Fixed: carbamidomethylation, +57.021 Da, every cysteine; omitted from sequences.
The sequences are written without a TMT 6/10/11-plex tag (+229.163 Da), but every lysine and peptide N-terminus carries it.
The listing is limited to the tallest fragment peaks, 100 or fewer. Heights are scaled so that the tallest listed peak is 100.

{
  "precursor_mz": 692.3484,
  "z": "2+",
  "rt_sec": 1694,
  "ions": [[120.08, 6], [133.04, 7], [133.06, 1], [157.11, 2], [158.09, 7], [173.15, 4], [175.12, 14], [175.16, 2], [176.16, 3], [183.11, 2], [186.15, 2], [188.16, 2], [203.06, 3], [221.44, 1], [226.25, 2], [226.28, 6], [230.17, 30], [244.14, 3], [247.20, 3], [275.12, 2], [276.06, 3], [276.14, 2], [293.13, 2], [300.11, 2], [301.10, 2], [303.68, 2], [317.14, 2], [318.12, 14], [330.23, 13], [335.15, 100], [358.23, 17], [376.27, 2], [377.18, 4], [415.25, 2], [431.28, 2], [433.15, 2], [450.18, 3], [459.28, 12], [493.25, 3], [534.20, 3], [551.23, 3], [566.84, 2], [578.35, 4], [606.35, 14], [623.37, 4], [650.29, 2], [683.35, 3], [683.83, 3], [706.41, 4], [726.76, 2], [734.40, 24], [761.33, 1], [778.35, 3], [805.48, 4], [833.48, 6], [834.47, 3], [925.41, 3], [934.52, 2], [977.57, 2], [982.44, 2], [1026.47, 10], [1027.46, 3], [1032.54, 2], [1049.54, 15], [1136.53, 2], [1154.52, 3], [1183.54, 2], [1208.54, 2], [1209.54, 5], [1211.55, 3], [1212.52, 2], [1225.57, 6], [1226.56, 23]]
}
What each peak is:
| m/z | ion |
|---|---|
| 175.12 | y1 |
| 335.15 | y2 |
| 450.18 | y3 |
| 551.23 | y4 |
| 650.29 | y5 |
| 778.35 | y6 |
| 925.41 | y7 |
| 1026.47 | y8 |
| 358.23 | b1 |
| 459.28 | b2 |
| 606.35 | b3 |
| 734.40 | b4 |
| 833.48 | b5 |
| 934.52 | b6 |
| 1049.54 | b7 |
| 157.11 | y1-H2O |
| 158.09 | y1-NH3 |
| 318.12 | y2-NH3 |
| 433.15 | y3-NH3 |
| 534.20 | y4-NH3 |
| 317.14 | y5-NH3²⁺ |
| 761.33 | y6-NH3 |
| 1032.54 | b7-NH3 |
| 330.23 | a1 |
| 431.28 | a2 |
| 578.35 | a3 |
| 706.41 | a4 |
| 805.48 | a5 |
| 683.35 | precursor-H2O²⁺ |
| 683.83 | precursor-NH3²⁺ |
| 276.06 | internal DC |
| 276.14 | internal FQ |
| 377.18 | internal TFQ |
| 120.08 | immonium F |
| 133.04 | immonium C(cam) |
| 230.17 | whole tag |
Candidate: QTFQVTDCR
Assignment confidence: confident
Could also be: nothing close
Modified residues: only the fixed ones
Theoretical neutral mass: 1382.6815 Da
Error: +0.5 ppm
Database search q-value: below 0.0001
From protein: Transformation/transcription domain-associated protein (TRRAP, Q9Y4A5)
Measured neutral mass: 1382.682 Da
Order not fixed by the main ion series: none

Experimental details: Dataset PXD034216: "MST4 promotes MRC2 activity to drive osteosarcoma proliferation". The biological material was derived from Homo sapiens. The sample: strain: SaOS-2; material: osteosarcoma cells; tmt mix: MST4 overexpression and empty vector control, three replicates each. The enzyme used for digestion was trypsin. Tandem mass spectra were obtained on Orbitrap Fusion by means of HCD fragmentation.